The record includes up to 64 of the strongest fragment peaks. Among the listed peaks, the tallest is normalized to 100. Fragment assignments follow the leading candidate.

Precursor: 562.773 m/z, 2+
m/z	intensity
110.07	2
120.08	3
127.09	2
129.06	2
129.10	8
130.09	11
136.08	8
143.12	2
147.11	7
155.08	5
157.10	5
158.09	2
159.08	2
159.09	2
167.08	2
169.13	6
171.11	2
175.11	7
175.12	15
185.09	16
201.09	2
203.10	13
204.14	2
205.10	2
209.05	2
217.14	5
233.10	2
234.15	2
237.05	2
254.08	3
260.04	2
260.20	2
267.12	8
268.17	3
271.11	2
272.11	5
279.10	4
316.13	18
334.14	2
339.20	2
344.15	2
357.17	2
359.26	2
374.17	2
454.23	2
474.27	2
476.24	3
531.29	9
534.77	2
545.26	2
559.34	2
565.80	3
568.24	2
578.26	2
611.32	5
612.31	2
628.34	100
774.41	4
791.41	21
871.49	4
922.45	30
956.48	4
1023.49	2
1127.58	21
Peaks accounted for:
  175.12 y1
  474.27 y4
  531.29 y5
  628.34 y6
  791.41 y7
  922.45 y8
  1023.49 y9
  203.10 b2
  334.14 b3
  158.09 y1-NH3
  344.15 y3-NH3
  611.32 y6-NH3
  185.09 b2-H2O
  316.13 b3-H2O
  175.11 a2
  127.09 int. PG-CO
  143.12 int. GI-CO
  155.08 int. PG
  171.11 int. GI
  205.10 int. TM-CO
  233.10 int. TM
  268.17 int. PGI
  339.20 int. PGIA
  454.23 int. PGIAD
  136.08 Imm-Y
Top hit: TTMYPGIADR
Confidence: 50%
Other contenders: TTMYPGLADR (confidence 50%)
Observed mass: 1123.531 Da

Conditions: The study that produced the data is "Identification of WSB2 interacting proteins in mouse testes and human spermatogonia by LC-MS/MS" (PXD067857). Organisms in this study: Homo sapiens and Mus musculus. Experimental condition: material: testis lysate; treatment: anti-WSB2 pull-down. Proteins were cut into peptides with trypsin. Tandem mass spectra were obtained on Orbitrap Fusion Lumos. Note that fragments of known charge are reported as if singly charged.